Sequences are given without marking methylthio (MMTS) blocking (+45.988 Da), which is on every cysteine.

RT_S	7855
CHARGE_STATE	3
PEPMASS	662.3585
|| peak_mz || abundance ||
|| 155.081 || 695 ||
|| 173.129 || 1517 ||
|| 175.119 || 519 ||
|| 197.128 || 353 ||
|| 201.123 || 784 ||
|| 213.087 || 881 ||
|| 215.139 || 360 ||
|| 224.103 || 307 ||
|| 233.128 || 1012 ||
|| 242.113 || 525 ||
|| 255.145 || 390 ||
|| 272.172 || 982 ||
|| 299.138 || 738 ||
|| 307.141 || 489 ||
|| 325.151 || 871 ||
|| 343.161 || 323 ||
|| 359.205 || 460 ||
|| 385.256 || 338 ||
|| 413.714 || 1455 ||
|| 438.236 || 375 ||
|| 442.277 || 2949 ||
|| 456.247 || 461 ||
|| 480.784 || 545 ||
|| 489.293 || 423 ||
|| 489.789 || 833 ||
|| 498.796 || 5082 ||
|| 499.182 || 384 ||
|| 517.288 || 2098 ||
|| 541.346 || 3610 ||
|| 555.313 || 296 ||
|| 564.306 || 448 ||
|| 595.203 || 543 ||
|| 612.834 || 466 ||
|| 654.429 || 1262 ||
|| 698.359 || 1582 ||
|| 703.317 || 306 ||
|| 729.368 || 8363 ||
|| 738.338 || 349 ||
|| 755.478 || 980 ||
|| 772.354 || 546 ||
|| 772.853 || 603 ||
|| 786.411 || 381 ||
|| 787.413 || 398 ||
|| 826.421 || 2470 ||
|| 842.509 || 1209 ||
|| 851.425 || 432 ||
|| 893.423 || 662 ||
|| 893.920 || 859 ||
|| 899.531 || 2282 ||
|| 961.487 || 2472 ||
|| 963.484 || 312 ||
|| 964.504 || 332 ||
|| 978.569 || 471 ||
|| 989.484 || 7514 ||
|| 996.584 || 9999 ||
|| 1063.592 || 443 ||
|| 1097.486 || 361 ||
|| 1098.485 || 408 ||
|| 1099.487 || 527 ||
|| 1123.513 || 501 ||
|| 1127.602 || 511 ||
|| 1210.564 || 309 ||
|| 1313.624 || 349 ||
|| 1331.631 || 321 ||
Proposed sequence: RFNVPDPYPGSTLVGLPR
Est. probability: 0.99
Modified residues: none | Error: +0.3 ppm | Matched intensity: 77% | Cleavages seen: 13 of 17 | Organism: Mus musculus | Neutral mass: 1984.054 Da | Residues whose order the peaks leave open: R1-V4, P5-D6
Interpreted peaks: 175.119 [y(1)], 272.172 [y(2)], 385.256 [y(3)], 442.277 [y(4)], 541.346 [y(5)], 654.429 [y(6)], 755.478 [y(7)], 842.509 [y(8)], 899.531 [y(9)], 996.584 [y(10)], 498.796 [y(10)(2+)], 517.288 [b(4)], 729.368 [b(6)], 826.421 [b(7)], 413.714 [b(7)(2+)], 989.484 [b(8)], 1331.631 [b(12)], 255.145 [y(2)-17], 978.569 [y(10)-18], 489.789 [y(10)-18(2+)], 1313.624 [b(12)-18], 489.293 [a(4)], 961.487 [a(8)], 155.081 [internal PG], 197.128 [internal VP], 213.087 [internal PD], 215.139 [internal TL], 224.103 [internal PGS-18], 242.113 [internal PGS], 343.161 [internal PGST], 456.247 [internal PGSTL], 555.313 [internal PGSTLV]

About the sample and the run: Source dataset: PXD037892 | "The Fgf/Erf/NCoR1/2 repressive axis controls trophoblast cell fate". Species sampled: Mus musculus. Recorded for this sample: strain: TSGFP trophoblast stem cell line; material: trophoblast stem cells; genotype: Tbl1x-3xFlag overexpression; treatment: PD0325901; dose: 3 µM; extract: anti-FLAG co-immunoprecipitation of nuclear extract, on-bead digest; method: Orbitrap Fusion Lumos. For digestion, trypsin was used. Fragmentation | HCD.